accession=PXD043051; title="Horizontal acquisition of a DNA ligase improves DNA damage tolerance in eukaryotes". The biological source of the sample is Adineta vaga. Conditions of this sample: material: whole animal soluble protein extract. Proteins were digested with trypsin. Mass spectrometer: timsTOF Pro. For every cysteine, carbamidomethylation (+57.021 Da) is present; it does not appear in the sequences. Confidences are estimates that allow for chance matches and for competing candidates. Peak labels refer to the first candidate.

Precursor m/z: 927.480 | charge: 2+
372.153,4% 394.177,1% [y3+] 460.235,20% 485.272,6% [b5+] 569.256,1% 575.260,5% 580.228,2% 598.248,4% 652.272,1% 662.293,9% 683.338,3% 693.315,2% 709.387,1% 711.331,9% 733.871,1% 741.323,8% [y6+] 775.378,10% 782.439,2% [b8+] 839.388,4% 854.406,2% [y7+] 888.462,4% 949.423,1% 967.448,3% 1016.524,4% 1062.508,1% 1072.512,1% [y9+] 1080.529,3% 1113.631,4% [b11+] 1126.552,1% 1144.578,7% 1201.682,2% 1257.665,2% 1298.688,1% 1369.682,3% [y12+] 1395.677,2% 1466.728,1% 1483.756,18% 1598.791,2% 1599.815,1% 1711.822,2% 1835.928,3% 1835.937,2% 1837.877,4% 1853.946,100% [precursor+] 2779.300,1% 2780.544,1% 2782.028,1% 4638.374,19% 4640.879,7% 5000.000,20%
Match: KGAIDPSIFALPSYCSK
P(correct): 90%
Other candidates: none
PTMs: only the fixed ones | Formula: C84H132N20O25S | Matched intensity: 40% | Backbone bonds with an ion: 5 of 16 | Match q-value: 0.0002 | Measured neutral mass: 1852.945 Da | Stretches of unproven order: K1-D5, P6-I8, F9-A10, P12-Y14, C15-K17
Probable second peptide in the scan: AANDPEIQQILSDPGMR (2+, m/z 927.96): b4+ (372.153) | y4+ (460.235) | y5+ (575.260) | b6+ (598.248) | y6+ (662.293) | b7+ (711.331) | y7+ (775.378) | b8+ (839.388) | y8+ (888.462) | b9+ (967.448) | y9+ (1016.524) | b10+ (1080.529) | y10+ (1144.578) | y11+ (1257.665) | b13+ (1395.677) | y13+ (1483.756) | y14+ (1598.791)